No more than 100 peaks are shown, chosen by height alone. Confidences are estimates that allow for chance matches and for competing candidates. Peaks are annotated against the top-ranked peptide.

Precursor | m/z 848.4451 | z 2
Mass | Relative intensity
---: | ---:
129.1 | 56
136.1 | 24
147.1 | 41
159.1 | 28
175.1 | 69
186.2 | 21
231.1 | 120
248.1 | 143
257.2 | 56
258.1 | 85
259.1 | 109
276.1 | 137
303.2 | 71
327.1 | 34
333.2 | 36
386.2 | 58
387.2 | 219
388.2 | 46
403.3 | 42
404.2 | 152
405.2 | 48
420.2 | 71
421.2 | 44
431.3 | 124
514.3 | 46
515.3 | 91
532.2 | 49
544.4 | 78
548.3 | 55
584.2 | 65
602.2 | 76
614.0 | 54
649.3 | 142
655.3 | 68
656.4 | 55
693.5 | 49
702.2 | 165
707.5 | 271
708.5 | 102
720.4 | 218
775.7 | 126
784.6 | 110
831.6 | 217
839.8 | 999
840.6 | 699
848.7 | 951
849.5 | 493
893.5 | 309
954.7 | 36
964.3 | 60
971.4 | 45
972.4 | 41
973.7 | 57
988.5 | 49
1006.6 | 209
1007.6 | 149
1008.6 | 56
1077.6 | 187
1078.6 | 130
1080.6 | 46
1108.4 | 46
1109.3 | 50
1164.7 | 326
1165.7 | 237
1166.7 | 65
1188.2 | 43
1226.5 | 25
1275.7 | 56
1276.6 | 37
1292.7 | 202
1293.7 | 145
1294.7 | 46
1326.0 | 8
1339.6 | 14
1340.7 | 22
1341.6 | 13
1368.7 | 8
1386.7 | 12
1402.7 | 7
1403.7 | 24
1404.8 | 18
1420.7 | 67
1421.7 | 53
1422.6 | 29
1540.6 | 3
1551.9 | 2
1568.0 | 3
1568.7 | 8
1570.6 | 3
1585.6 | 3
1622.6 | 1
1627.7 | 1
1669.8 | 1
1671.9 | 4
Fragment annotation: 129.1 (y1-H2O) | 136.1 (immonium Y) | 147.1 (y1) | 248.1 (a2) | 258.1 (b2-H2O) | 259.1 (b2-NH3) | 276.1 (b2) | 303.2 (y2) | 386.2 (b3-H2O) | 387.2 (b3-NH3) | 388.2 (b3-NH3 iso1) | 404.2 (b3) | 405.2 (b3 iso1) | 431.3 (y3) | 514.3 (b4-H2O) | 515.3 (b4-NH3) | 532.2 (b4) | 544.4 (y4) | 602.2 (b5-NH3) | 707.5 (y5) | 708.5 (y5 iso1) | 775.7 (y13-H2O^2 or b13^2) | 784.6 (y13^2) | 839.8 (precursor-H2O^2) | 893.5 (y7) | 971.4 (b9-H2O) | 988.5 (y8-H2O) | 1006.6 (y8) | 1007.6 (y8 iso1) | 1077.6 (y9) | 1078.6 (y9 iso1) | 1164.7 (y10) | 1165.7 (y10 iso1) | 1275.7 (y11-NH3) | 1276.6 (y11-NH3 iso1) | 1292.7 (y11) | 1293.7 (y11 iso1) | 1402.7 (y12-H2O) | 1403.7 (y12-NH3) | 1404.8 (y12-NH3 iso1) | 1420.7 (y12) | 1421.7 (y12 iso1)
Rank 1: QFQQSALADYIQRK (prob. 99%)
Modified residues: none; Elemental formula: C75H118N22O23; Precursor mass error: +1.0 ppm; Intensity explained: 55%; Cleavages seen: 12 of 13; Protein match: Protein Shroom3 (Shroom3, Q9QXN0); Position in protein: 1074-1087; Species: Mus musculus

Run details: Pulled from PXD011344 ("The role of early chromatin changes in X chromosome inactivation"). Source species: Mus musculus. The sample: strain: TX1072 female embryonic stem cell line or derived clone; material: embryonic stem cell nuclear extract; extract: anti-FLAG immunoprecipitation, on-bead digest. The digestion used trypsin. Peptides were fragmented with HCD and the spectra were recorded on Orbitrap Fusion. Expect fragment mass errors of up to 0.5 m/z.